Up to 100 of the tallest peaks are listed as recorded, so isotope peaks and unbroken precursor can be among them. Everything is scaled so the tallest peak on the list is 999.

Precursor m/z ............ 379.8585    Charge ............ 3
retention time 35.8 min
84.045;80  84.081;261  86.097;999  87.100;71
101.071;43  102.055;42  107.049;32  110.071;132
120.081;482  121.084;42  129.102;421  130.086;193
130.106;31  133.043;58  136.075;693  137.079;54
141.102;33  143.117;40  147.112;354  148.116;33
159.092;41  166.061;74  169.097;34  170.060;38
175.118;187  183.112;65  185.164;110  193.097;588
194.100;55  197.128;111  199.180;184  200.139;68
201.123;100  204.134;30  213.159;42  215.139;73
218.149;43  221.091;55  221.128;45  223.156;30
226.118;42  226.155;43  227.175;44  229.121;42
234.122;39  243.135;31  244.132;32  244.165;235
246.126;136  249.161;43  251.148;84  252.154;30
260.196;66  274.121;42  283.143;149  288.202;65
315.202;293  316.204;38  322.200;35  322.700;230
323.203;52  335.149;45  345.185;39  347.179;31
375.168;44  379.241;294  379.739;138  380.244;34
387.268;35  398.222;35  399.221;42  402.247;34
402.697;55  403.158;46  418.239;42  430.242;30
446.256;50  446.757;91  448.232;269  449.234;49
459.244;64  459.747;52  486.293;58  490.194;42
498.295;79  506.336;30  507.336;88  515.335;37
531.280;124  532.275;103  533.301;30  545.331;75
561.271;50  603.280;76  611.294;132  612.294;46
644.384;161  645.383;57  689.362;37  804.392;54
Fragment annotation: 84.081 K-NH3 immonium, 86.097 L/I immonium, 87.100 L/I immonium M+1, 129.102 y1-H2O, 130.086 y1-NH3, 130.106 y1-H2O M+1, 136.075 Y immonium, 137.079 Y immonium M+1, 147.112 y1, 148.116 y1 M+1, 193.097 a2, 194.100 a2 M+1, 200.139 y2-H2O, 201.123 y2-NH3, 218.149 y2, 221.091 b2, 315.202 y3, 316.204 y3 M+1, 345.185 y6²⁺, 375.168 int. DKM, 402.697 y7²⁺, 459.244 y8²⁺, 459.747 y8²⁺ M+1, 490.194 int. DKMD, 561.271 y5, 689.362 y6, 804.392 y7
Proposed peptide: GYLDKMDPAK
Confidence in the match: 0.99
Calculated monoisotopic mass: 1136.5536 Da; Share of listed intensity explained: 45%; Bond coverage: 7 of 9; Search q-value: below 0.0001

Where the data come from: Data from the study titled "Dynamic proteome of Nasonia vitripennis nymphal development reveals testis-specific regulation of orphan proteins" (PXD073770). Biological source: Nasonia vitripennis. Proteins were digested with trypsin. Instrument: Q Exactive HF.